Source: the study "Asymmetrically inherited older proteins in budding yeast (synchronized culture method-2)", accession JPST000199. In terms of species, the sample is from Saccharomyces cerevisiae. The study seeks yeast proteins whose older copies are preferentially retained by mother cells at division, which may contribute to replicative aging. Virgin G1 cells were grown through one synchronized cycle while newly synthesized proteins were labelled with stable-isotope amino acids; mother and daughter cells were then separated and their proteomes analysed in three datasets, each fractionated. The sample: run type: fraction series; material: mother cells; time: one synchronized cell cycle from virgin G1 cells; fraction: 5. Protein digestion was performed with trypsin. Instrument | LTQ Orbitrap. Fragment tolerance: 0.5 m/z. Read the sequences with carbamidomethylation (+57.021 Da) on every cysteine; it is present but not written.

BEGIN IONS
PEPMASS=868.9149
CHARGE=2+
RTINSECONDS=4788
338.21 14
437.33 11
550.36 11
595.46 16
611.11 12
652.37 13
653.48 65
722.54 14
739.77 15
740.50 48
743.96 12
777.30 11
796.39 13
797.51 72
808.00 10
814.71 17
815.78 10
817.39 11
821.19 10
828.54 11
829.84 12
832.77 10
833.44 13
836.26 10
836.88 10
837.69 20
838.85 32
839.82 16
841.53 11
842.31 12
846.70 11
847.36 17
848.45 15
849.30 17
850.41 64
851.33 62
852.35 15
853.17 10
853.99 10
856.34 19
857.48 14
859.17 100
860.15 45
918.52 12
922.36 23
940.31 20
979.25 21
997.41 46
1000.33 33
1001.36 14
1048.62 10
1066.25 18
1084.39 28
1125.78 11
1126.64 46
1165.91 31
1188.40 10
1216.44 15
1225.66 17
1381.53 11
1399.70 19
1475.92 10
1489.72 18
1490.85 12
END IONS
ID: TCSYVEEAGSPLVYR(+6.02) (99%)
Modifications: a heavy SILAC label on R15 | Explained intensity: 28% | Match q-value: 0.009 | Protein: DNA-directed RNA polymerase II subunit RPB9 (RPB9, P27999) | Protein positions: 31-45 | Protein's organism: Saccharomyces cerevisiae | Precursor neutral mass: 1735.815 Da
Ion assignments: 653.48 is y5, 740.50 is y6, 797.51 is y7, 922.36 is b8-H2O, 940.31 is b8, 997.41 is b9, 1084.39 is b10, 1126.64 is y10, 1225.66 is y11, 1475.92 is y13